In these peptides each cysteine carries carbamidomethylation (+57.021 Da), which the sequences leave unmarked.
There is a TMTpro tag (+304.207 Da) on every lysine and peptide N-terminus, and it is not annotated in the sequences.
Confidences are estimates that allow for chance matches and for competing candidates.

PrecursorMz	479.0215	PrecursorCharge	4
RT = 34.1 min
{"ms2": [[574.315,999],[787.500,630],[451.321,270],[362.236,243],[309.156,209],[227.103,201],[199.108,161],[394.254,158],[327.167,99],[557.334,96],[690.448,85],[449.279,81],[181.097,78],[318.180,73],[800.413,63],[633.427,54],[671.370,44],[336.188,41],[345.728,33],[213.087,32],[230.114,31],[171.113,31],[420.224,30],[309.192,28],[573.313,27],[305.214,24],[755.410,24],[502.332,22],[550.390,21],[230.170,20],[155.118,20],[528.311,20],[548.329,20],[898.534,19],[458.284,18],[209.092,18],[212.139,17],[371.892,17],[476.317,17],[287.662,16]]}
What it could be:
1. GPDPEPTQPGT(-18.01)VK: good, 90%
Molecular formula: C73[13C]14H139N17[15N]4O26 | Theoretical neutral mass: 1912.0551 Da | Error: +0.9 ppm | Explained intensity: 91% | From protein: Neural cell adhesion molecule 1 (Ncam1, P13595) | Precursor neutral mass: 1912.057 Da
Fragment assignments:
internal PT-28	171.113
internal PT-18	181.097
internal PT	199.108
internal PE-18	209.092
internal PD	213.087
internal PE	227.103
internal TQ	230.114
cleaved tag	305.214
internal PTQ-18	309.156
internal PTQ	327.167
y4^2+	345.728
b1	362.236
y5^2+	394.254
y6-18^2+	449.279
y1	451.321
y6^2+	458.284
y8-18^2+	548.329
y2	550.390
y8^2+	557.334
b3	574.315
y3	633.427
b4	671.370
y4	690.448
y5	787.500
b5	800.413
y6-17	898.534

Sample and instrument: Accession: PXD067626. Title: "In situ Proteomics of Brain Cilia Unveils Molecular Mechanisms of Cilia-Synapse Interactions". Sample species: Mus musculus. Conditions of this sample: extract: streptavidin-enriched biotinylated proteins; fraction: fraction 3. enzyme=trypsin. Fragmentation by HCD.